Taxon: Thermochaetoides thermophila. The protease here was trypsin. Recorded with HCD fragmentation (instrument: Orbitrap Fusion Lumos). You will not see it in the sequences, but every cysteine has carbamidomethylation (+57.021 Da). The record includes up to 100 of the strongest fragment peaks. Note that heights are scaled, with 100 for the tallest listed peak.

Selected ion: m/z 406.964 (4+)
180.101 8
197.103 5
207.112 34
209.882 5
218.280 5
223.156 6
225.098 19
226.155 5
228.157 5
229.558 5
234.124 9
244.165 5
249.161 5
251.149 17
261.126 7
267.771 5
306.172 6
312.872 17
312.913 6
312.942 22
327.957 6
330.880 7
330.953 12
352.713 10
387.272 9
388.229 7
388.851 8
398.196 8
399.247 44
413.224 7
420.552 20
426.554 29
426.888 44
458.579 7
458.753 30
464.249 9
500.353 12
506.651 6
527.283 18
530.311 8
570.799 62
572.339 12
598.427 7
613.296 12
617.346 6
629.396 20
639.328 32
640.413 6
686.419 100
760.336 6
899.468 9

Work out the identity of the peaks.
352.713 [y5^2] | 458.753 [y7^2 +PD] | 306.172 [y7^3] | 527.283 [y8^2 +H] | 570.799 [y9^2 +S] | 639.328 [y10^2 +H] | 426.554 [y10^3] | 464.249 [y11^3 +L] | 530.311 [y4-H2O] | 899.468 [y7-NH3] | 234.124 [b4-H2O^2] | 207.112 [a2] | 426.888 [y10^3 isotope]

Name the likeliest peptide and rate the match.
AYLHSHPDRYPLR, probability 99%

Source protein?
Dolichyl-phosphate-mannose--protein mannosyltransferase (CTHT_0059600, G0SET1, Chaetomium thermophilum), residues 355 to 367.